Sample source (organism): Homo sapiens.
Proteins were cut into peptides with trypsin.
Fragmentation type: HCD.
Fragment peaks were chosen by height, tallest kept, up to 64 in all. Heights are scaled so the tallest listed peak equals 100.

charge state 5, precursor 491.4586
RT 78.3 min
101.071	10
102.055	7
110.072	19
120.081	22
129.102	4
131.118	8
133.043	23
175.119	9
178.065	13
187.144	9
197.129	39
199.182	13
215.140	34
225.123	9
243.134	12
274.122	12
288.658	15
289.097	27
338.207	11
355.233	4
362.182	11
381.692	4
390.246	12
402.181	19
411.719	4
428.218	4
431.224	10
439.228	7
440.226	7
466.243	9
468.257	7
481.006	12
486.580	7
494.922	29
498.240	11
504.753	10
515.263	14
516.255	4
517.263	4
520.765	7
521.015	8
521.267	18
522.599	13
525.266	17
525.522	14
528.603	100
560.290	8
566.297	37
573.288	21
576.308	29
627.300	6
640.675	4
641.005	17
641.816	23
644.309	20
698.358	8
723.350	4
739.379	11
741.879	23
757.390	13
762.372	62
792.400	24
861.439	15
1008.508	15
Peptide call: ELLC(+57.02)QLLTSLHHFVGEGESKR - almost certain, 99%
Modifications: carbamidomethylation on C4; Molecular formula: C107H173N31O33S; Monoisotopic mass: 2452.2533 Da; Mass error: +1.4 ppm; Protein: Midasin (MDN1, Q9NU22); Location: 3192-3212; Measured neutral mass: 2452.257 Da; Order not fixed by the main ion series: E1-L2, L3-C4, G15-E16, G17-E18, S19-K20
Identified fragments: 101.07 imm(Q), 102.06 a1, 110.07 imm(H), 120.08 imm(F), 133.04 imm(C(cam)), 175.12 y1, 215.14 a2, 225.12 b2-H2O, 243.13 b2, 274.12 internal LC(+57.02), 288.66 y5²⁺, 289.10 internal C(+57.02)Q, 338.21 b3-H2O, 355.23 internal QLL, 381.69 y7²⁺, 390.25 y3, 402.18 internal LC(+57.02)Q, 428.22 y11³⁺, 431.22 y8²⁺, 439.23 internal TSLH, 494.92 y13³⁺, 498.24 b4-H2O, 504.75 y9²⁺, 515.26 internal LLC(+57.02)Q, 516.26 b4, 528.60 y14³⁺, 566.30 y15³⁺, 573.29 y10²⁺, 576.31 y5, 641.82 y11²⁺, 644.31 b5, 698.36 y12²⁺, 739.38 b6-H2O, 741.88 y13²⁺, 757.39 b6, 762.37 y7, 792.40 y14²⁺, 861.44 y8, 1008.51 y9